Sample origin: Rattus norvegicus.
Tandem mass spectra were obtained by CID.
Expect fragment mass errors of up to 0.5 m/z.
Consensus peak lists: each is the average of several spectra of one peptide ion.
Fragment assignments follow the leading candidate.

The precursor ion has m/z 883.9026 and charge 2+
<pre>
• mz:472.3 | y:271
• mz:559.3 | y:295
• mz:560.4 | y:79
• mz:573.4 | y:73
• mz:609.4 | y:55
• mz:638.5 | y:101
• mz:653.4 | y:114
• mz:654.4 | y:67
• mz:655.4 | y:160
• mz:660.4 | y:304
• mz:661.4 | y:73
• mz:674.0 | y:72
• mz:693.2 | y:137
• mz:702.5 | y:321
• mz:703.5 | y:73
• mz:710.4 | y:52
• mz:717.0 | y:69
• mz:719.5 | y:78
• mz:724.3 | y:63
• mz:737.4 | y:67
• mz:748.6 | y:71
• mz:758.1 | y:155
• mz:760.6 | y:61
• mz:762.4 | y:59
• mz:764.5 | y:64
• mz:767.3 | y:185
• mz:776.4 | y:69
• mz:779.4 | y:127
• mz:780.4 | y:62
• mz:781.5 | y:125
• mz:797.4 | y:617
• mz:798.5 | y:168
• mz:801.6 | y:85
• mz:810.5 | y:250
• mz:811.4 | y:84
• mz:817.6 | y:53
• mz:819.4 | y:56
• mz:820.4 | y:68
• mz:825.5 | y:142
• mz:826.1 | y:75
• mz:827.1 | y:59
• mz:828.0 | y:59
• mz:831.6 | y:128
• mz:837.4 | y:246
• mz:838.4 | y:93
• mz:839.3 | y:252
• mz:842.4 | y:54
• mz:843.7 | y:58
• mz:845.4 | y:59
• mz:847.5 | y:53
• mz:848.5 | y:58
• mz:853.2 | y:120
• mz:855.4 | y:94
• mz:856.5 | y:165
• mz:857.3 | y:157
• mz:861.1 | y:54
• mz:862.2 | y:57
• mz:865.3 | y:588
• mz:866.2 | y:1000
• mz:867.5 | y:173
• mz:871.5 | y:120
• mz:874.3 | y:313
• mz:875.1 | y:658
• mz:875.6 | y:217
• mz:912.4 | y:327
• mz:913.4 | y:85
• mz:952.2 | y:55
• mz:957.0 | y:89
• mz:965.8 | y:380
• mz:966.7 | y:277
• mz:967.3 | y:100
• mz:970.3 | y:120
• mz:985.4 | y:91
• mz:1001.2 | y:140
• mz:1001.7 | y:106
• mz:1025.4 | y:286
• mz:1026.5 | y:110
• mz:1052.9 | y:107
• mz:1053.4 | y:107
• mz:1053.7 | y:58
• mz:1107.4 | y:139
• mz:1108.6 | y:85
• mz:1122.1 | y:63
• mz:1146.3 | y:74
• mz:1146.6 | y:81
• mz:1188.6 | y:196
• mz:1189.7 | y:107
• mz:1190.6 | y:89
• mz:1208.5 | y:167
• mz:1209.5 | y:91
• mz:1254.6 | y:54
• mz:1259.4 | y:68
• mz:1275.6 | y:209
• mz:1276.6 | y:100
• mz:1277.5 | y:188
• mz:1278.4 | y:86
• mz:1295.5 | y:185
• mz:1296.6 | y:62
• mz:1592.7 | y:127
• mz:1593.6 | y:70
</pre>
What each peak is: {"472.3": "y4", "559.3": "y5", "660.4": "y6", "797.4": "y7", "912.4": "y8", "1025.4": "y9", "1188.6": "y10", "1275.6": "y11", "638.5": "y11²⁺", "674.0": "y12²⁺", "702.5": "y13²⁺", "810.5": "y15²⁺", "855.4": "b8", "970.3": "b9", "1107.4": "b10", "1208.5": "b11", "1295.5": "b12", "1592.7": "b15", "779.4": "y7-H2O", "724.3": "b7-H2O", "837.4": "b8-H2O", "1277.5": "b12-H2O", "875.1": "p-H2O²⁺", "560.4": "y5+i", "661.4": "y6+i", "798.5": "y7+i", "838.4": "b8-H2O+i", "913.4": "y8+i", "1026.5": "y9+i", "1108.6": "b10+i", "1189.7": "y10+i", "1209.5": "b11+i", "1276.6": "y11+i", "1278.4": "b12-H2O+i", "1296.6": "b12+i", "1593.6": "b15+i"}
Putative IDs:
1. FSEGASYLDHTSPAER | near certain
Explained intensity: 45%; Residues whose order the peaks leave open: S2-E3, P13-E15